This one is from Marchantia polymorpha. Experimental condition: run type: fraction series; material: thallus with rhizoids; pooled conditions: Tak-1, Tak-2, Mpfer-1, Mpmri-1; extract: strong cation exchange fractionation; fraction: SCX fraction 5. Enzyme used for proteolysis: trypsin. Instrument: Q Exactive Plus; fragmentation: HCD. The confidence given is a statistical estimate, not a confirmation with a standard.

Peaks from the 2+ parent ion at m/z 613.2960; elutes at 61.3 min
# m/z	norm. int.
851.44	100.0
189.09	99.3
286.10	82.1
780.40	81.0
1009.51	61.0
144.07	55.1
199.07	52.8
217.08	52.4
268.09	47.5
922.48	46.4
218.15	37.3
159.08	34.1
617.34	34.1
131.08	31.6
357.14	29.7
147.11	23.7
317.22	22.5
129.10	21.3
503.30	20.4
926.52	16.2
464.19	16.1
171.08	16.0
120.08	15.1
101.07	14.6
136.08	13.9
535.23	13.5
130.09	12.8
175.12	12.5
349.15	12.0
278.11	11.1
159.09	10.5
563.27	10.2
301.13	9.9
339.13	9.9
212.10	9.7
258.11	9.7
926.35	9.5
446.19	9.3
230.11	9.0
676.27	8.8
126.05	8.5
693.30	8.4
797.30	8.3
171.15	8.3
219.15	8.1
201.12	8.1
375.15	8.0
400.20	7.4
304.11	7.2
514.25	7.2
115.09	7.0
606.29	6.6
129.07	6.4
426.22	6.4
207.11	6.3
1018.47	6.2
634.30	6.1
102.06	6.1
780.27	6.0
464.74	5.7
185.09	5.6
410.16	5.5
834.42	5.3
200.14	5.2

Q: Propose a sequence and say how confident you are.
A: DTSAAYNWVAK, probability 0.99

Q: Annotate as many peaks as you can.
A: y7 851.44; a2 189.09; b3-H2O 286.10; y6 780.40; y9 1009.51; b2-H2O 199.07; b2 217.08; y8 922.48; y2 218.15; int. SA 159.08; y5 617.34; int. SA-CO 131.08; b4-H2O 357.14; y1 147.11; y3 317.22; y1-H2O 129.10; y4 503.30; int. YNW 464.19; imm. Y 136.08; int. AYNW 535.23; y1-NH3 130.09; int. AYN 349.15; int. YN 278.11; imm. W 159.09; int. NW 301.13; int. SAA-H2O 212.10; b5 446.19; int. SAA 230.11; y2-NH3 201.12; b4 375.15; int. NWV 400.20; b3 304.11; y7²⁺ 426.22; y7-NH3 834.42; y2-H2O 200.14